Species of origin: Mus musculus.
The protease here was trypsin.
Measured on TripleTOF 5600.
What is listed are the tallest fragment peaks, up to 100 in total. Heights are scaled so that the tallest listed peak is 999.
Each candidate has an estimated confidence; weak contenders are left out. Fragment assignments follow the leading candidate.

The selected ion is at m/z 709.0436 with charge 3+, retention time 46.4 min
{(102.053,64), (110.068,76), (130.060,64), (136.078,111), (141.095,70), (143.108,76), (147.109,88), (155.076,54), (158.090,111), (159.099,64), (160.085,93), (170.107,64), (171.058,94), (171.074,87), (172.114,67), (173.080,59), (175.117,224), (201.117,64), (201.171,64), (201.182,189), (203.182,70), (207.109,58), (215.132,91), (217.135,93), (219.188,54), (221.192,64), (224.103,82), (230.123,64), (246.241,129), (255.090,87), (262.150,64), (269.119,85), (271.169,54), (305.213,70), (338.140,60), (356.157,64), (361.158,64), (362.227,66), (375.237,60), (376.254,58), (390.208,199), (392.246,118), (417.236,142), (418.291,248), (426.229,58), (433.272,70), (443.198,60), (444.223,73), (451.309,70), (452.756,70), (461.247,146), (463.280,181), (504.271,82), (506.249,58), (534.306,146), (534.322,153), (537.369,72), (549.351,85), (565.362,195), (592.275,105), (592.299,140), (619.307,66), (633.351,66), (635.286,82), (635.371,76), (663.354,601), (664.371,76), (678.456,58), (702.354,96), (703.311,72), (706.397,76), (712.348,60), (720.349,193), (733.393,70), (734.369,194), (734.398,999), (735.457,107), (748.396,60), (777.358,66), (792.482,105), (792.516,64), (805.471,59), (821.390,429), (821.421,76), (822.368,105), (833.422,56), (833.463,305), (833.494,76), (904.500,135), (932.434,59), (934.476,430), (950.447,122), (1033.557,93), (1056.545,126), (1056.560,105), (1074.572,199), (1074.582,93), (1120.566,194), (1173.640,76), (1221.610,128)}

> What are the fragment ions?
175.117 y1 +R; 390.208 y3 +SQ; 461.247 y4 +A; 592.275 y5 +M; 720.349 y6 +Q; 821.390 y7 +T; 934.476 y8 +L; 1033.557 y9 +V; 1120.566 y10 +S; 1221.610 y11 +T; 392.246 b1 +(itraq8)-S; 463.280 b2 +A; 534.322 b3 +A; 663.354 b4 +E; 734.398 b5 +A; 833.463 b6 +V; 904.500 b7 +A; 158.090 y1-NH3; 444.223 y4-NH3; 703.311 y6-NH3; 1074.572 b9-H2O; 1173.640 b10-H2O; 706.397 a5; 805.471 a6; 102.053 imm E; 305.213 intact tag

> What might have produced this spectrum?
* (itraq8)-SAAEAVATSVLTQMASQR	very high

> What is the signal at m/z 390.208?
The ion observed at m/z 390.208 is y3. It represents the last 3 residues (SQR), charge 1+.

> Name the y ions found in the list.
y1, y3, y4, y5, y6, y7, y8, y9, y10 and y11.

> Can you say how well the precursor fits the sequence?
Error -2.9 ppm vs. calculated m/z 709.0457.

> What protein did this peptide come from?
Cyclic AMP-dependent transcription factor ATF-7 (Atf7, Q3TZR9), residues 444 to 461.